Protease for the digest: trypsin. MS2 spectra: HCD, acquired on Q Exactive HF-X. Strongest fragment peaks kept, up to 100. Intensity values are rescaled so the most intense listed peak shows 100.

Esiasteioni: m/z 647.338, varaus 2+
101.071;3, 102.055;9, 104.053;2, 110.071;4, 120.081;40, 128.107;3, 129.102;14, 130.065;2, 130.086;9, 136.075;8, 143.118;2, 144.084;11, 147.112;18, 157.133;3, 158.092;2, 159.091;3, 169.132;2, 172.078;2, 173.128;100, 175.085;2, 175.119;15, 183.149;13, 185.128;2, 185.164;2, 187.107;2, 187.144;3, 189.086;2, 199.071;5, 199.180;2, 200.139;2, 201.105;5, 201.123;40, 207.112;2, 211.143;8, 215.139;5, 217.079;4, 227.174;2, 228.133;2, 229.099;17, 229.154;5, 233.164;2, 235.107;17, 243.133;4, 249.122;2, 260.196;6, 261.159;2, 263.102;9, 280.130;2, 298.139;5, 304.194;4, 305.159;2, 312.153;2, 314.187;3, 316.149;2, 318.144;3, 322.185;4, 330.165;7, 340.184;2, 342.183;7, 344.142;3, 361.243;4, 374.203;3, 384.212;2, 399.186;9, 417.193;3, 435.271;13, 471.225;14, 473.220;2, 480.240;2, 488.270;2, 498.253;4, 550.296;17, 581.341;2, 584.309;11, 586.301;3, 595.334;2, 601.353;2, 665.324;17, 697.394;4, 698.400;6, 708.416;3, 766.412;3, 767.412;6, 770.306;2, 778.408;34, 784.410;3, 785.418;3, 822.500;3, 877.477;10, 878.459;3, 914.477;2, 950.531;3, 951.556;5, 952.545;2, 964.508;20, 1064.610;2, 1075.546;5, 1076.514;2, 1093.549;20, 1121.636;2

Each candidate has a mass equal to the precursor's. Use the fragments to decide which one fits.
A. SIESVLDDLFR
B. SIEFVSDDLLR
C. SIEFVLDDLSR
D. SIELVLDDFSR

Candidate A, SIESVLDDLFR.

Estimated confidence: secure
Fragment ions:
E immonium: 102.06
F immonium: 120.08
y1-17: 158.09
a2: 173.13
y1: 175.12
SV internal: 187.11
ES-28 internal: 189.09
ES-18 internal: 199.07
b2: 201.12
IE-28 internal: 215.14
ES internal: 217.08
LF-28 internal: 233.16
IE internal: 243.13
LF internal: 261.16
ESV-18 internal: 298.14
y2-17: 305.16
b3-18: 312.15
ESV internal: 316.15
y2: 322.19
b3: 330.17
LDD internal: 344.14
b4-18: 399.19
b4: 417.19
y3: 435.27
b5-18: 498.25
y4: 550.30
y5: 665.32
y6: 778.41
y7: 877.48
y8: 964.51
y9-18: 1075.55
y9-17: 1076.51
y9: 1093.55